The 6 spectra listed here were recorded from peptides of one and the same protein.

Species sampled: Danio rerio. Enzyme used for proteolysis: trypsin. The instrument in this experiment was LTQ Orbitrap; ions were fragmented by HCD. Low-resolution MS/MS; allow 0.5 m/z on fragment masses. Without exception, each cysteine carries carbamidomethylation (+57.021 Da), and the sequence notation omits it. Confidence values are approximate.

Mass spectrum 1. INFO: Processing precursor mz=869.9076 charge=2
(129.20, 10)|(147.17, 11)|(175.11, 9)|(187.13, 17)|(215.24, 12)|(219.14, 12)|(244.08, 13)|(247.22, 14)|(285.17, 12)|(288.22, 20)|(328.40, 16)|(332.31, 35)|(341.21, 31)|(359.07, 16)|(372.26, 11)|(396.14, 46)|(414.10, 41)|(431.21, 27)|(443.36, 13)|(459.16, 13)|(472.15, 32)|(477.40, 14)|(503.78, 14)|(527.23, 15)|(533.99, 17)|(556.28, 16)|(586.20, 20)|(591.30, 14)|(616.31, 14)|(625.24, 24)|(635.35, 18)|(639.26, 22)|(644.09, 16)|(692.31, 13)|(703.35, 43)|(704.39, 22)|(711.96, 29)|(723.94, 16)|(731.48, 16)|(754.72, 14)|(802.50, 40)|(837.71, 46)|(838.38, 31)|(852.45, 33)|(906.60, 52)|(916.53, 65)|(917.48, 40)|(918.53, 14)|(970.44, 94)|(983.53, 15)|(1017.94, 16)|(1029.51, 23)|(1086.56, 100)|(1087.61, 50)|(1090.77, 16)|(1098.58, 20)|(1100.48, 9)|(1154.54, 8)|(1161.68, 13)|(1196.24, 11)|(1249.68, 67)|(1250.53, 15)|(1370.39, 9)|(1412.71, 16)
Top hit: EDGGMYGINVSNAVGQK (prob. 0.99)
Labelled peaks:
y1: 147.17
y3: 332.31
y4: 431.21
y6: 616.31
y7: 703.35
y8: 802.50
y9: 916.53
y10: 1029.51
y11: 1086.56
y12: 1249.68
b4: 359.07
b4-H2O: 341.21
b5-H2O: 472.15
b6-H2O: 635.35
b7-H2O: 692.31
a6: 625.24
y7 13C: 704.39
y9 13C: 917.48
y11 13C: 1087.61
y12 13C: 1250.53

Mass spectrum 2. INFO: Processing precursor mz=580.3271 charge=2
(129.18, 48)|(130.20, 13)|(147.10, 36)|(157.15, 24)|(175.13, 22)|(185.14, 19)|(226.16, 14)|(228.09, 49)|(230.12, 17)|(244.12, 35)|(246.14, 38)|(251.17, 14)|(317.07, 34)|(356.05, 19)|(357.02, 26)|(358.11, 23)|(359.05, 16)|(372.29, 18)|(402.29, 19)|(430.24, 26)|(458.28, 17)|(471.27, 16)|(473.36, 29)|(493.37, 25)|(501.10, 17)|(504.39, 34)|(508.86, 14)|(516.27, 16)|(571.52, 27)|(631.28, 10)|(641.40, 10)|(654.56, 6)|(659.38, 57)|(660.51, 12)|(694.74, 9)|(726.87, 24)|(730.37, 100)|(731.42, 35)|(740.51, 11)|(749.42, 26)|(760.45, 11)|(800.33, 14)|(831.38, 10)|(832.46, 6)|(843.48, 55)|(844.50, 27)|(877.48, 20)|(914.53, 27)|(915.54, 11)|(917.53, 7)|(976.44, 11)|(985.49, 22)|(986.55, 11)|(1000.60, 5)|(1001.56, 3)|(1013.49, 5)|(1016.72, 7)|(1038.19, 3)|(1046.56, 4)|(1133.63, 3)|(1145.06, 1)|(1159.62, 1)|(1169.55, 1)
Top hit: SSAALAWTKPK (prob. 0.99)
Labelled peaks:
y2: 244.12
y3: 372.29
y4: 473.36
y5: 659.38
y6: 730.37
y7: 843.48
y8: 914.53
y9: 985.49
y9++: 493.37
b2: 175.13
b3: 246.14
b4: 317.07
b5: 430.24
b10: 1013.49
y1-H2O: 129.18
y2-H2O: 226.16
y5-H2O: 641.40
b2-H2O: 157.15
b3-H2O: 228.09
y1 or a2: 147.10
p-H2O++: 571.52
y5 13C: 660.51
y6 13C: 731.42
y7 13C: 844.50
y8 13C: 915.54
y9 13C: 986.55

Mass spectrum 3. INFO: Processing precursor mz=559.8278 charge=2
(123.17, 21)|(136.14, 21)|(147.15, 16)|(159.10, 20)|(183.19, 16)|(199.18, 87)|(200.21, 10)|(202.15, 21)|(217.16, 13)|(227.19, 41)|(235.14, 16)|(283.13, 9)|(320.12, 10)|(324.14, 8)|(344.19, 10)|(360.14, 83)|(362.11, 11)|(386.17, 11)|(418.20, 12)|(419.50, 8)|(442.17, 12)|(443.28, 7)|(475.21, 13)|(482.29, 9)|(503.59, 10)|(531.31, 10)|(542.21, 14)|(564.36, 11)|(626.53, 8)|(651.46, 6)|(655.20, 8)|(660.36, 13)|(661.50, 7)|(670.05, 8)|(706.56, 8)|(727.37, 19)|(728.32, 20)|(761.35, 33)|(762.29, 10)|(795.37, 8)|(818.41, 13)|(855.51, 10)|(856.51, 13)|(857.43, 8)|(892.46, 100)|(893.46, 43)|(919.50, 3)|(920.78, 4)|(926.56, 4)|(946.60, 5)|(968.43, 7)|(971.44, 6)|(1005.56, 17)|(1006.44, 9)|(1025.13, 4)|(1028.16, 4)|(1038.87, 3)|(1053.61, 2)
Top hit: IIMTELVTAK (prob. 0.99)
Labelled peaks:
y1: 147.15
y4: 418.20
y5: 531.31
y6: 660.36
y7: 761.35
y8: 892.46
y9: 1005.56
b2: 227.19
a2: 199.18
y6 13C: 661.50
y7 13C: 762.29
y8 13C: 893.46
y9 13C: 1006.44

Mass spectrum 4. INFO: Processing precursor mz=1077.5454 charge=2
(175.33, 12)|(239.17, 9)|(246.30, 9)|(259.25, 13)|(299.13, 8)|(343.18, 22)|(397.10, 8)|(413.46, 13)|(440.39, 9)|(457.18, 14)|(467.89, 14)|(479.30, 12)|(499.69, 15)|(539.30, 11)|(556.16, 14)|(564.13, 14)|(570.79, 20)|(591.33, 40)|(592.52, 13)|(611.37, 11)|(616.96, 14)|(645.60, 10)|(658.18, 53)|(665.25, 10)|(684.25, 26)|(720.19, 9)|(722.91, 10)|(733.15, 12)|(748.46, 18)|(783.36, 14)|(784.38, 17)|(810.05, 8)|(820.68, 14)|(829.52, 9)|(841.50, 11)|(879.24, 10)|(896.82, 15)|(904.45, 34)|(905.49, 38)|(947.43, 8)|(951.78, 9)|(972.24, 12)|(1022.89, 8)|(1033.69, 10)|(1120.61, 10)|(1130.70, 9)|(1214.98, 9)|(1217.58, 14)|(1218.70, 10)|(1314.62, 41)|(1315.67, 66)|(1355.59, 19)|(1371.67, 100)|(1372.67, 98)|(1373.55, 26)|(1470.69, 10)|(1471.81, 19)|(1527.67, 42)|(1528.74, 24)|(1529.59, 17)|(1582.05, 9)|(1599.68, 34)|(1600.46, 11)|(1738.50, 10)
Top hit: VSAINAAGVGPPSEPSEPTFAR (prob. 0.99)
Labelled peaks:
y5: 591.33
y8: 904.45
y10: 1120.61
y11: 1217.58
y12: 1314.62
y12++: 658.18
y13: 1371.67
y14: 1470.69
y15: 1527.67
b6: 556.16
b8: 684.25
b9: 783.36
b6-NH3: 539.30
a4: 343.18
a5: 457.18
y5 13C: 592.52
y11 13C: 1218.70
y13 13C: 1372.67
y15 13C: 1528.74

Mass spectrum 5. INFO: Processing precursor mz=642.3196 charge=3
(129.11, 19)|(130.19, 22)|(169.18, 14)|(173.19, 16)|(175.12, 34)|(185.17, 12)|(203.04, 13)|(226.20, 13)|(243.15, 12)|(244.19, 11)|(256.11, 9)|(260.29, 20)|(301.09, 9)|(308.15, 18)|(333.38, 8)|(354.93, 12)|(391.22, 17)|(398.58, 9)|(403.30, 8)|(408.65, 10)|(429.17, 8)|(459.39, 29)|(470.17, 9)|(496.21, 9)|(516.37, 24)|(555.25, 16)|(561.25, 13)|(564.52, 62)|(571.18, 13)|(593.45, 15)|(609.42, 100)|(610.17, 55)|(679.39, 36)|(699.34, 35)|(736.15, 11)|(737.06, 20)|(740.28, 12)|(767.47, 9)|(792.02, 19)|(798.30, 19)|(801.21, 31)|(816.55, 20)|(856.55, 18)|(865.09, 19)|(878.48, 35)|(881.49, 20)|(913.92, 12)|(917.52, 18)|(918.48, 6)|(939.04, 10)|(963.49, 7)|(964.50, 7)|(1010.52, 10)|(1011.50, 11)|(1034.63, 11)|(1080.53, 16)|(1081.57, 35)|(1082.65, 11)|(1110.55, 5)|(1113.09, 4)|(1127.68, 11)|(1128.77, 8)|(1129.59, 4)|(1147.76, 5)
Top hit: VPQEDGGDPITHYIVER (prob. 0.99)
Labelled peaks:
y1: 175.12
y3: 403.30
y4: 516.37
y5: 679.39
y6: 816.55
y7: 917.52
y7++: 459.39
y9: 1127.68
y9++: 564.52
y14++: 801.21
y15++: 865.09
y16++: 913.92
y16+++: 609.42
b8: 798.30
b11++: 555.25
y9-NH3: 1110.55
y14-H2O++: 792.02
b3-NH3: 308.15
a2: 169.18
y7 13C: 918.48
y9 13C: 1128.77

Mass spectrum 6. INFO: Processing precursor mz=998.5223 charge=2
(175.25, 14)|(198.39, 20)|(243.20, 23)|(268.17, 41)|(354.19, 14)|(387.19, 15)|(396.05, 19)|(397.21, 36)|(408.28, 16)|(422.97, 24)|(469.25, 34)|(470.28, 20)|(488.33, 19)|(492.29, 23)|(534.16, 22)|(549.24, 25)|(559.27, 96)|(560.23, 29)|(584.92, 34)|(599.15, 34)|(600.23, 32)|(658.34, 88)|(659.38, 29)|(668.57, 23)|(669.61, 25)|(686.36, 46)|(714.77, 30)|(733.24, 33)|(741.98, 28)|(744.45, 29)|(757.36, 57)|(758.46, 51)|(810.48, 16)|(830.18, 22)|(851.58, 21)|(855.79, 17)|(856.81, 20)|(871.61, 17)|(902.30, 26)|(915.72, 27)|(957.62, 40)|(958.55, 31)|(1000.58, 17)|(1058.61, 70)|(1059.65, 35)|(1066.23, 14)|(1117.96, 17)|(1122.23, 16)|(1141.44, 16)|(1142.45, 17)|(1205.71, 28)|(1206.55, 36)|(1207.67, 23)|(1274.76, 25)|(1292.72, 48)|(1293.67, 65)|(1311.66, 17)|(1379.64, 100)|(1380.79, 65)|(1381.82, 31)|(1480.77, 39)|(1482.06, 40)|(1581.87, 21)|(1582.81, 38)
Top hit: ATIETTSSFTSLVVGNVNR (prob. 0.99)
Labelled peaks:
y1: 175.25
y5: 559.27
y6: 658.34
y7: 757.36
y9: 957.62
y10: 1058.61
y11: 1205.71
y12: 1292.72
y13: 1379.64
y14: 1480.77
y15: 1581.87
y12-H2O: 1274.76
b3-H2O: 268.17
b4-H2O: 397.21
b7-H2O: 686.36
a4: 387.19
a5: 488.33
y5 13C: 560.23
y6 13C: 659.38
y9 13C: 958.55
y10 13C: 1059.65
y13 13C: 1380.79

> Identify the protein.
Titin isoform X1 (ttn.1, A0AC58GHJ4).